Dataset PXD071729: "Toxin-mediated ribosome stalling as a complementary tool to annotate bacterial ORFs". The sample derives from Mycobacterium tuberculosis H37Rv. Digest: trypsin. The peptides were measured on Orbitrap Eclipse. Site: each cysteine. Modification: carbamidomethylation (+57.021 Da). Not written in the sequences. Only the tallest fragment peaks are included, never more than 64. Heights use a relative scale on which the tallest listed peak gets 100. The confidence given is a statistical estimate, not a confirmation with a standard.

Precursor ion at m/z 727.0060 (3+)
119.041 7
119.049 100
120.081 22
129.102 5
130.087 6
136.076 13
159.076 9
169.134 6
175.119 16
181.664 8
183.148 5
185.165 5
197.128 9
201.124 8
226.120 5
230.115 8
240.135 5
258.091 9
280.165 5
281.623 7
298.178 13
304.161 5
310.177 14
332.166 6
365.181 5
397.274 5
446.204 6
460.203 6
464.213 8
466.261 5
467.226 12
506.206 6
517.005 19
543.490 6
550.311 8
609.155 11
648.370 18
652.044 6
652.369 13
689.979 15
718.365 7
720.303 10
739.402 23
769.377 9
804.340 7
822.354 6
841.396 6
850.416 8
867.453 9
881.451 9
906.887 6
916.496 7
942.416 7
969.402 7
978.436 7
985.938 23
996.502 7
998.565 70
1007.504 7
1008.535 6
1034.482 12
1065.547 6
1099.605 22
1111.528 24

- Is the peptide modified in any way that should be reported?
  No, none to report.

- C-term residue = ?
  K, that is, lysine.

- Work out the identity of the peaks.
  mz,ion
1111.528,y10
739.402,y7
120.081,imm(F)
310.177,y2
136.076,imm(Y)
298.178,y5^2+
652.369,y6
720.303,internal PCTFVD
867.453,y8
159.076,b2
464.213,b5
230.115,b3
804.340,b8-H2O
969.402,b9
996.502,y9
822.354,b8
130.087,y1-NH3
446.204,b5-H2O
506.206,internal PCTF
129.102,y1-H2O

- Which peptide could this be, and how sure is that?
  TGAYAPCTFVDEQSGTALYK
Conf.: very high
Also possible: nothing close

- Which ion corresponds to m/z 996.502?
  m/z: 996.502 | Ion: y9 | Description: the last 9 residues (EQSGTALYK), charge 1+

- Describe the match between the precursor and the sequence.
  m/z (calc) = 727.0053; error = +1.0 ppm.

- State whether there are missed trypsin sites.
  No missed sites.

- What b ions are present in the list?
  b2, b3, b5, b8 and b9.